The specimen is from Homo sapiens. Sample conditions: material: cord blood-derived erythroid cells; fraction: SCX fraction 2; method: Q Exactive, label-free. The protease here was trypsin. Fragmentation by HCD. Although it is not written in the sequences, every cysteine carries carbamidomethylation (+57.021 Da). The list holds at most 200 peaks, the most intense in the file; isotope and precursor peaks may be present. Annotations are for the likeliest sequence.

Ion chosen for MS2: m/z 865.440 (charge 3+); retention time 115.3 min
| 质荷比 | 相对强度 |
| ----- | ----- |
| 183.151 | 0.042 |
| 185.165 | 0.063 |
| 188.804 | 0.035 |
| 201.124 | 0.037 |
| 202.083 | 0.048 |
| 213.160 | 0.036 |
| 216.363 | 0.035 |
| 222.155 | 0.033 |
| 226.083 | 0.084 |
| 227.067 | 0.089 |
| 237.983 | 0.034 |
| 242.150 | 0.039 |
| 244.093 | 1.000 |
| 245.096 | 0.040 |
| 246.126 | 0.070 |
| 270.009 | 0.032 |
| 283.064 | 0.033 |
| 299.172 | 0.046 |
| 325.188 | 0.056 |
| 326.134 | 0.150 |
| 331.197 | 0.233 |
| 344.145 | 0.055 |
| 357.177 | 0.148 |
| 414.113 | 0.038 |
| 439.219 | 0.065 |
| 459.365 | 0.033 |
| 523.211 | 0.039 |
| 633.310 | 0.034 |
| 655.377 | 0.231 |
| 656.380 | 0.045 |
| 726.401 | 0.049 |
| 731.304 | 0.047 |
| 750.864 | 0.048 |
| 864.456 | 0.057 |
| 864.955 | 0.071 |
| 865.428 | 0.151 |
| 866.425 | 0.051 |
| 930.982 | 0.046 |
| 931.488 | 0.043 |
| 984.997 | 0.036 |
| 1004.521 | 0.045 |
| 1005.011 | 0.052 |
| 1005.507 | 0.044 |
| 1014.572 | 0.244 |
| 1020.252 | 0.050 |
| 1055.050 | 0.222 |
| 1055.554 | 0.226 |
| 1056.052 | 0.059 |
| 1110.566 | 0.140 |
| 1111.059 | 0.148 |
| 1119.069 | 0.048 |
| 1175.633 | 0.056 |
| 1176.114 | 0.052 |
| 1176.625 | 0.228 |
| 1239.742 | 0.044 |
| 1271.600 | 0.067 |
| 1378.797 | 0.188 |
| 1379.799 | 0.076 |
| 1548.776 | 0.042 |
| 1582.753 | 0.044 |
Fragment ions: 331.197 is y3; 655.377 is y6; 1378.797 is y13; 930.982 is y17++; 1004.521 is y18++; 1055.050 is y19++; 1119.069 is y20++; 1175.633 is y21++; 244.093 is b2; 357.177 is b3; 1110.566 is y20-NH3++; 226.083 is b2-H2O; 227.067 is b2-NH3; 185.165 is VL-CO internal; 213.160 is VL internal; 242.150 is QL internal; 325.188 is PLN internal; 245.096 is b2 iso1; 656.380 is y6 iso1; 931.488 is y17++ iso1; 1055.554 is y19++ iso1; 1056.052 is y19++ iso2; 1111.059 is y20-NH3++ iso1; 1379.799 is y13 iso1
Leading candidate: DQLQTFSEEHPVLLTEAPLNPSK with an M+1 precursor 70% / DQLQ[+0.9840]TFSEEHPVLLTEAPLNPSK 20%
The extra dalton could be deamidation or an isotope peak.
Measured neutral mass: 2593.298 Da (M+1 peak)